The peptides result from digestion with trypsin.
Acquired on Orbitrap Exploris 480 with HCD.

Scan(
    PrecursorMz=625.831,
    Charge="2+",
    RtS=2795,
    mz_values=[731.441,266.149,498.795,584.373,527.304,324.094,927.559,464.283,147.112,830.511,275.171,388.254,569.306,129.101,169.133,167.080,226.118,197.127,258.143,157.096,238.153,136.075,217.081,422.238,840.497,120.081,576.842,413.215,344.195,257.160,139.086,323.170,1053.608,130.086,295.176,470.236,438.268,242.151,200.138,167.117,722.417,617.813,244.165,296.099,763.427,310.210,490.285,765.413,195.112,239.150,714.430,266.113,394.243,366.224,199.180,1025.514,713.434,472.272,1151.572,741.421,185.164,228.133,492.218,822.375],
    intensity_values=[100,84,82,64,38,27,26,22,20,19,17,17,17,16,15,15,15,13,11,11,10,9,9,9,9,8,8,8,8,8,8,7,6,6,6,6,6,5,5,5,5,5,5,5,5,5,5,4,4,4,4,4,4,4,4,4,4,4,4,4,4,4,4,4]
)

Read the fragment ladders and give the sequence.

At charge 2+, a precursor m/z of 625.831 gives a neutral mass of 1249.647 Da.

The y ladder begins at 19.018 (water plus a proton) and is read from the C-terminus:
y1 147.112: +128.094 = K
y2 275.171: +128.059 = Q
y3 388.254: +113.083 = L/I
y5 584.373: +196.119 = possibly P + V
y6 731.441: +147.068 = F
y7 830.511: +99.070 = V
y8 927.559: +97.048 = P
y? 1151.572: +224.013 = an open gap
The last y ion falls 99.08 short of MH+, which corresponds to V

b series, read from the N-terminus, starting from a proton (1.007):
b? 157.096: +156.089 = possibly R, or G + V
b? 324.094: +166.998 = S(+79.97)

b 157.096 plus y 1151.572 differs from the neutral mass plus two protons by 57.01 = G

Putting the steps together: VGS(+79.97)PVF{196.119}LQK. This is not a full sequence. Each L may be isoleucine.

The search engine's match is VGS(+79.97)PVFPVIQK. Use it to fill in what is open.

PV accounts for the 196.119 gap (calc. 196.121).
The whole peptide comes to 1249.647 Da, against 1249.647 measured.

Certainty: confident, 99%
Peak identities: y1 +K (147.112); y2 +Q (275.171); y3 +I (388.254); y5 +PV (584.373); y6 +F (731.441); y6++ (366.224); y7 +V (830.511); y8 +P (927.559); y8++ (464.283); y10 +GS(+79.97) (1151.572); b2 +VG (157.096); b3 +S(+79.97) (324.094); y1-NH3 (130.086); y2-H2O (257.160); y2-NH3 (258.143); y9-H3PO4++ (498.795); y10-H3PO4 (1053.608); y10-H3PO4++ (527.304); b2-H2O (139.086); b3-H3PO4 (226.118); b4-H3PO4 (323.170); b5-H3PO4 (422.238); b6-H3PO4 (569.306); a2 (129.101); a3 (296.099); precursor-H3PO4++ (576.842); int. PV-CO (169.133); int. PV (197.127); int. IQ (242.151); int. PVI (310.210); int. PVF (344.195); int. PVIQ (438.268); imm. F (120.081)